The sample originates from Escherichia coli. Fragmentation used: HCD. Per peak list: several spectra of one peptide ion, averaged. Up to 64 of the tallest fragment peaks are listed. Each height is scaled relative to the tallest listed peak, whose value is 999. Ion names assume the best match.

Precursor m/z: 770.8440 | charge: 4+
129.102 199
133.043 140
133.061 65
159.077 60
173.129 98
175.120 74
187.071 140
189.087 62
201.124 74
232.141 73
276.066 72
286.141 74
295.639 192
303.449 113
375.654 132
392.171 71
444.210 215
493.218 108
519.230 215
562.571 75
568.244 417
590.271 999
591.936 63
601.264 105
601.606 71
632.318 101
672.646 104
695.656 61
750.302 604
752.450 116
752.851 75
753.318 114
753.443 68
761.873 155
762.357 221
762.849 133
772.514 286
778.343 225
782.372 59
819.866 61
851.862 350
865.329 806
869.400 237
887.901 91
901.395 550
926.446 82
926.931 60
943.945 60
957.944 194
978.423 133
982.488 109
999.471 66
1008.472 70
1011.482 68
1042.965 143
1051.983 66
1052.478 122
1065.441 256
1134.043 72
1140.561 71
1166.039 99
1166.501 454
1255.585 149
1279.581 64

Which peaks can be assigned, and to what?
* 175.120 = y1
* 232.141 = y2
* 392.171 = y3
* 493.218 = y4
* 590.271 = y5
* 295.639 = y5 2+
* 750.302 = y6
* 375.654 = y6 2+
* 865.329 = y7
* 978.423 = y8
* 1065.441 = y9
* 1166.501 = y10
* 1279.581 = y11
* 444.210 = b4
* 778.343 = b14 2+
* 519.230 = b14 3+
* 851.862 = b15 2+
* 568.244 = b15 3+
* 901.395 = b16 2+
* 601.264 = b16 3+
* 957.944 = b17 2+
* 1008.472 = b18 2+
* 672.646 = b18 3+
* 1051.983 = b19 2+
* 1166.039 = b21 2+
* 999.471 = b18-H2O 2+
* 1042.965 = b19-H2O 2+
* 159.077 = internal EG-CO
* 173.129 = internal SI-CO
* 187.071 = internal EG
* 189.087 = internal TS
* 201.124 = internal SI
* 276.066 = internal DC[Carbamidomethyl]
* 133.043 = imm C(cam)
* 601.606 = b16 3+ isotope
* 1052.478 = b19 2+ isotope

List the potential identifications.
AEKDPEEGGM[Oxidation]RPNQM[Oxidation]VLTSIDC[Carbamidomethyl]PTC[Carbamidomethyl]GR (prob. 99%)